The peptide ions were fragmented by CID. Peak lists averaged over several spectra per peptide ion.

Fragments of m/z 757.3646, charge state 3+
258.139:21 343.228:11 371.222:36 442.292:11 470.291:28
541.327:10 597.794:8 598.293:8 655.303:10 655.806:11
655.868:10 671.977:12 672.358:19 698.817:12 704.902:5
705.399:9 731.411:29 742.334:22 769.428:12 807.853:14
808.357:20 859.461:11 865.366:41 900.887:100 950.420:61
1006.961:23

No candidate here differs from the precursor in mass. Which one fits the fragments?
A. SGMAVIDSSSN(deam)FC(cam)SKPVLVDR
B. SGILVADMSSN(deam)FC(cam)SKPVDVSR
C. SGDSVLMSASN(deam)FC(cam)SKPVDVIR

Candidate B. Matched b and y ions: 0 for A, 14 for B and 0 for C.

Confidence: 0.99
Fragment assignments:
* 258.14 = b3
* 343.23 = a4
* 371.22 = b4
* 442.29 = a5
* 470.29 = b5
* 541.33 = b6
* 597.79 = y10 2+
* 598.29 = y10 2+ isotope
* 655.30 = y11 2+
* 655.81 = y11 2+ isotope
* 672.36 = y6
* 698.82 = y12 2+
* 742.33 = y13 2+
* 807.85 = y14 2+
* 808.36 = y14 2+ isotope
* 865.37 = y15 2+
* 900.89 = y16 2+
* 950.42 = y17 2+
* 1006.96 = y18 2+